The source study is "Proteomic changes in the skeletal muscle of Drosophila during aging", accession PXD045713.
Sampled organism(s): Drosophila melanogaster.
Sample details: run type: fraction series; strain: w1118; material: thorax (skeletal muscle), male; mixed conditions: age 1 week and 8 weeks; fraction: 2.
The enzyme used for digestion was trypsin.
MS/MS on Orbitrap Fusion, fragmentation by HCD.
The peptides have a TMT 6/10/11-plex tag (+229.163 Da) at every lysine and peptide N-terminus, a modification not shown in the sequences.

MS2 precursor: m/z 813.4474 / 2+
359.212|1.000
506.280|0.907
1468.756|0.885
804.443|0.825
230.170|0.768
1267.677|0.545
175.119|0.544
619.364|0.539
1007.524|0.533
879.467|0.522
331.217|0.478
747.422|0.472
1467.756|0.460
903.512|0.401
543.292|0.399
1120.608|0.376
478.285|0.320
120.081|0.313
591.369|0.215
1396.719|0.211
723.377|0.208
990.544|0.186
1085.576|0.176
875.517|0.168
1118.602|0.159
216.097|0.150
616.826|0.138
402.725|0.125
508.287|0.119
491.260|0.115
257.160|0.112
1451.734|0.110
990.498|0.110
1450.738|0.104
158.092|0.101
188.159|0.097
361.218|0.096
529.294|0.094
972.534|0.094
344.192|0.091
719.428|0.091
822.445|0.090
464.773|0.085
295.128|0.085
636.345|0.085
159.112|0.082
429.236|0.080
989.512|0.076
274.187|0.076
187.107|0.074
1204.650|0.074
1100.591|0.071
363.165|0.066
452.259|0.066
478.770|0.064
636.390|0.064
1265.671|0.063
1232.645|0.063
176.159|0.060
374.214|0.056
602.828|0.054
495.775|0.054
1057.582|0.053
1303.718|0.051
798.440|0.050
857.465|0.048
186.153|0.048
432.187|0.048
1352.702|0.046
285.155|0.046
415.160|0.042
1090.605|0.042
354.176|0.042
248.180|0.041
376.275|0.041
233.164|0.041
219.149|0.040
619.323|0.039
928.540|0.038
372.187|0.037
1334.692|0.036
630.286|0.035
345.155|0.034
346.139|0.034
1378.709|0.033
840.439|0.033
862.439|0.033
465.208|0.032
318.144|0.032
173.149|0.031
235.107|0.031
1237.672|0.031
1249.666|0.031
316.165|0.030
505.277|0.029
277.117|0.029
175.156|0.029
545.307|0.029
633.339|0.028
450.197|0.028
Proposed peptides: {"EFIQGVSQFSVR": "99%"}
Modified residues: only the fixed ones
Molecular formula: C71[13C]4H117N18[15N]O21
Calculated mass: 1624.8776 Da
Mass error: +1.6 ppm
Intensity explained: 73%
Bonds covered: 11 of 11
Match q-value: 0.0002
Source protein: Calcineurin subunit B type 1 (CanB, P48451)
Position in protein: 74-85
Order taken from the database: none
Matched peaks:
  175.119 y1
  274.187 y2
  361.218 y3
  508.287 y4
  636.345 y5
  723.377 y6
  822.445 y7
  879.467 y8
  1007.524 y9
  1120.608 y10
  1267.677 y11
  359.212 b1
  506.280 b2
  619.364 b3
  747.422 b4
  804.443 b5
  903.512 b6
  990.544 b7
  1118.602 b8
  1265.671 b9
  1352.702 b10
  158.092 y1-NH3
  257.160 y2-NH3
  344.192 y3-NH3
  491.260 y4-NH3
  619.323 y5-NH3
  402.725 y7-H2O++
  862.439 y8-NH3
  989.512 y9-H2O
  990.498 y9-NH3
  1249.666 y11-H2O
  972.534 b7-H2O
  1100.591 b8-H2O
  1334.692 b10-H2O
  331.217 a1
  478.285 a2
  591.369 a3
  719.428 a4
  875.517 a6
  1090.605 a8
  1237.672 a9
  159.112 internal VS-CO
  187.107 internal VS
  216.097 internal SQ
  235.107 internal FS
  285.155 internal QGV
  345.155 internal SQF-H2O
  363.165 internal SQF
  372.187 internal QGVS
  450.197 internal SQFS
  120.081 imm(F)
  230.170 intact tag